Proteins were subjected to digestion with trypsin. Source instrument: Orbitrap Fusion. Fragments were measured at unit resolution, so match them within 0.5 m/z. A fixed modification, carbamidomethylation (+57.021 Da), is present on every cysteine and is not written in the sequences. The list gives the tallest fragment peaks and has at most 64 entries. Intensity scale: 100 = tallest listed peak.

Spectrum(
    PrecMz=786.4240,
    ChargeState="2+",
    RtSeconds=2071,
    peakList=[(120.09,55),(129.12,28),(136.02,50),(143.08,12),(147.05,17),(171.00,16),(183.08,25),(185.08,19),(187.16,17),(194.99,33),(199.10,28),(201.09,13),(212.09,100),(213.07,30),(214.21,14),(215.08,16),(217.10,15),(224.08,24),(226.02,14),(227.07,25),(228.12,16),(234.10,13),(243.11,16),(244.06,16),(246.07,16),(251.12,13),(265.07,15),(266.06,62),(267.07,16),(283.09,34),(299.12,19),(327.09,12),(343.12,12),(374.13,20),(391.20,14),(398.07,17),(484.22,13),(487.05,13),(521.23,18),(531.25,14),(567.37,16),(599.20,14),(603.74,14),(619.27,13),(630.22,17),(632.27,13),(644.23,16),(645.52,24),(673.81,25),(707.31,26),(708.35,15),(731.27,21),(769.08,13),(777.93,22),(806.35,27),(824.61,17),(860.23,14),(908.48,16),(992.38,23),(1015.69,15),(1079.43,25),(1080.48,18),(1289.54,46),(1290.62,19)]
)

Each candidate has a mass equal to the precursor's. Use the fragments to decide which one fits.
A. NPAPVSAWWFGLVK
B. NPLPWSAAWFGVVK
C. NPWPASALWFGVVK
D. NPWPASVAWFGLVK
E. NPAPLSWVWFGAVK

E, peptide NPAPLSWVWFGAVK. How many b and y ions match? 6 for A, 4 for B, 4 for C, 4 for D and 12 for E.

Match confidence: secure, 99%
Fragment annotation:
b2+: 212.09
b3-NH3+: 266.06
immonium F: 120.09
y11+: 1289.54
b3+: 283.09
b2-NH3+: 194.99
y7+: 806.35
y6+: 707.31
y9+: 1079.43
y11++: 645.52
y8+: 992.38
y4+: 374.13
y3-H2O+: 299.12
y11+ iso1: 1290.62
y9+ iso1: 1080.48
y5+: 521.23
y1+: 147.05
y2+: 246.07
b3-H2O+: 265.07
y6+ iso1: 708.35